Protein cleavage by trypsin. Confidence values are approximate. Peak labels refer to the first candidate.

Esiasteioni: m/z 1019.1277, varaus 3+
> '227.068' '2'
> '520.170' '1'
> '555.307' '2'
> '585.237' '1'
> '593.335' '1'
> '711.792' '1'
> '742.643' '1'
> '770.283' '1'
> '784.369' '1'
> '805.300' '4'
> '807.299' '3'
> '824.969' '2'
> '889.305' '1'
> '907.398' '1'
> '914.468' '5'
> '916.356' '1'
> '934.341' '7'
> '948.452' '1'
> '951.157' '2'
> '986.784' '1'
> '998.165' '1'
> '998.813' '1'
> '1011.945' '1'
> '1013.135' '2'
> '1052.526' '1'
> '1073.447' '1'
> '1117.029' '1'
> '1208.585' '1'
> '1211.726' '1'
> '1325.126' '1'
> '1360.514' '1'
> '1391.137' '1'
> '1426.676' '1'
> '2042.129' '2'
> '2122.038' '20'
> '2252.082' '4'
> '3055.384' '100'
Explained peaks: 3055.384 (prec+), 2122.038 (y19+), 934.341 (b9+), 914.468 (y8+), 805.300 (b8+), 555.307 (int PTIDK), 1013.135 (prec-H2O+++), 1052.526 (y19-H2O++), 784.369 (y14++), 520.170 (b5+), 1117.029 (y20-H2O++)
Best candidate: GM[Oxidation]ADEDGLEPTIDKPPEDSQPLEM[Oxidation]VGPR (0.60)
Observed mass: 3054.361 Da